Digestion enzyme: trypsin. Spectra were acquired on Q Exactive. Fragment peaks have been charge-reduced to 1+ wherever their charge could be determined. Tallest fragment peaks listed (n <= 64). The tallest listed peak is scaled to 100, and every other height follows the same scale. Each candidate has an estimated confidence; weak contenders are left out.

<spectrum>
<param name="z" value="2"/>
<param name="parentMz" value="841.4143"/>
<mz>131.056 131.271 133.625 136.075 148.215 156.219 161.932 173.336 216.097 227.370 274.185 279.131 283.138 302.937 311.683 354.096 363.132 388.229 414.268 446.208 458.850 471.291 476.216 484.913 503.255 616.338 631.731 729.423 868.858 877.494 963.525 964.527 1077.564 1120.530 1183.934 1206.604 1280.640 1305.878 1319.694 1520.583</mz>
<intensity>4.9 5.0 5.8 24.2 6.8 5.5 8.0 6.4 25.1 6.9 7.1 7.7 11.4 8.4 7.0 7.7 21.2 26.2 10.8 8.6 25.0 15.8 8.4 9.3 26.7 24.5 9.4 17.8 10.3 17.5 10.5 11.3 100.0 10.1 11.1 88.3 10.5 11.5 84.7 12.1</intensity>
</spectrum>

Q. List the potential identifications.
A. SQM[Oxidation]LENSFLIDNVR
Estimated probability: 0.99
Other contenders: n/a

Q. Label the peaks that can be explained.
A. 216.097 = b2, 274.185 = y2, 363.132 = b3, 388.229 = y3, 476.216 = b4, 503.255 = y4, 616.338 = y5, 729.423 = y6, 963.525 = y8, 964.527 = y8 13C, 1077.564 = y9, 1206.604 = y10, 1319.694 = y11

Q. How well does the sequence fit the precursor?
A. Calculated m/z 841.4143 implies an error of 0.0 ppm.

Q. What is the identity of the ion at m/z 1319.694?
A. m/z 1319.694 represents y11, namely the last 11 residues (LENSFLIDNVR), charge 1+.